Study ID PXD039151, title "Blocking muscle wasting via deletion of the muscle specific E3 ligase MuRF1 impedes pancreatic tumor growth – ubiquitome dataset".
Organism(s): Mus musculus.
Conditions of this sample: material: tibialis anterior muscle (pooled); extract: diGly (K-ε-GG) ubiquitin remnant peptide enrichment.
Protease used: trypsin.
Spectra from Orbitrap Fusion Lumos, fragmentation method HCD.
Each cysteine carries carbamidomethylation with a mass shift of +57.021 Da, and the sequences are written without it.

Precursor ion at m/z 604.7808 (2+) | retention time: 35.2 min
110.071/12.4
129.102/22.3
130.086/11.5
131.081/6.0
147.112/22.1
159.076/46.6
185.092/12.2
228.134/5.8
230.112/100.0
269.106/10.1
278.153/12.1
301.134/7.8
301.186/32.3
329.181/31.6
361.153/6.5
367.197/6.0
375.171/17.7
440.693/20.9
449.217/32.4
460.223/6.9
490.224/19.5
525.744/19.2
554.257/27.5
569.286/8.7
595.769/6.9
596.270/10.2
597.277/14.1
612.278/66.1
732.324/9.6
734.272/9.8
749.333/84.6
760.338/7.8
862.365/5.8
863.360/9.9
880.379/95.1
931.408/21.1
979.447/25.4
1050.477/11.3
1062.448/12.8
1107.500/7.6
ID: TGAVMHYGNMK (99%)
Precursor error: -0.6 ppm | Cleavages seen: 9 of 10 | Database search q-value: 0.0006 | Precursor neutral mass: 1207.547 Da | Peptide ends: one end was not made by the enzyme | Order not fixed by the main ion series: G8-N9
Peak labels:
mz,ion
147.112,y1
278.153,y2
449.217,y4
612.278,y5
749.333,y6
375.171,y6^2
880.379,y7
440.693,y7^2
979.447,y8
490.224,y8^2
1050.477,y9
525.744,y9^2
1107.500,y10
554.257,y10^2
159.076,b2
230.112,b3
329.181,b4
460.223,b5
597.277,b6
760.338,b7
931.408,b9
1062.448,b10
129.102,y1-H2O
130.086,y1-NH3
863.360,y7-NH3
131.081,a2
301.186,a4
569.286,a6
595.769,prec-H2O^2
596.270,prec-NH3^2
228.134,internal-GAV
269.106,internal-MH
110.071,imm. H